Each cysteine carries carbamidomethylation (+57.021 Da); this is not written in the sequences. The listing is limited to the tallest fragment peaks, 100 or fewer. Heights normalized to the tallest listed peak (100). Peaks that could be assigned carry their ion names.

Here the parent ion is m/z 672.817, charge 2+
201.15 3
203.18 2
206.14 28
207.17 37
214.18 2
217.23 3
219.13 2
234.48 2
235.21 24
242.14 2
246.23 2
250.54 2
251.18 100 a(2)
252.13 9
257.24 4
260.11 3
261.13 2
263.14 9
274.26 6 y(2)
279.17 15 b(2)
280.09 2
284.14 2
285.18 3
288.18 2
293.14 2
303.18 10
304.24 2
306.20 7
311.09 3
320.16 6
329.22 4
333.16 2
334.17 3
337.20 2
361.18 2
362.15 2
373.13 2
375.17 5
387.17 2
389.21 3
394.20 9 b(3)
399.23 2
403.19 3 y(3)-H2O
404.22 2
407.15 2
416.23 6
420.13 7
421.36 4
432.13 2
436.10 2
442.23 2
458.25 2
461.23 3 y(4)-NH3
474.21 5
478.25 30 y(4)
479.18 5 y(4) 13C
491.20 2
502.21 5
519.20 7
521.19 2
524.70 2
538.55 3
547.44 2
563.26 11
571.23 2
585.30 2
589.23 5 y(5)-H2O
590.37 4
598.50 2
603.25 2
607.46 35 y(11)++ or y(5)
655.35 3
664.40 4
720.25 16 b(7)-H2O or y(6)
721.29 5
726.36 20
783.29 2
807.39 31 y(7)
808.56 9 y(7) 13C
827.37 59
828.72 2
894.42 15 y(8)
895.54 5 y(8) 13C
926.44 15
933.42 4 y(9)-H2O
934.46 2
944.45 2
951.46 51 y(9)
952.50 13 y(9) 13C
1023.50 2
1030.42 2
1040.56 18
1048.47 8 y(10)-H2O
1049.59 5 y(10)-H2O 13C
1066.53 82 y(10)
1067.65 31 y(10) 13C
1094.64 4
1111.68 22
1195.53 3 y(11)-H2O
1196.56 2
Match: MFDGSSIEGFVR [0.99]
Bonds covered: 6 of 11
Precursor neutral mass: 1343.619 Da
Specificity: one end was not made by the enzyme
Stretches of unproven order: M1-F2, S6-E8, G9-F10, V11-R12

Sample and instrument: Derived from Bacillus subtilis subsp. subtilis NCIB 3610 = ATCC 6051 = DSM 10. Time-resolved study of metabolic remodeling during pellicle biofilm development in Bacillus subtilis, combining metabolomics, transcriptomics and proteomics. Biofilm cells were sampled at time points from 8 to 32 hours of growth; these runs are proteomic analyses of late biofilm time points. Sample conditions: strain: NCIB 3610; material: pellicle biofilm cells; time: 32 h. Cleavage enzyme: trypsin. Method used for fragmentation: HCD. Fragments were measured at unit resolution, so match them within 0.5 m/z.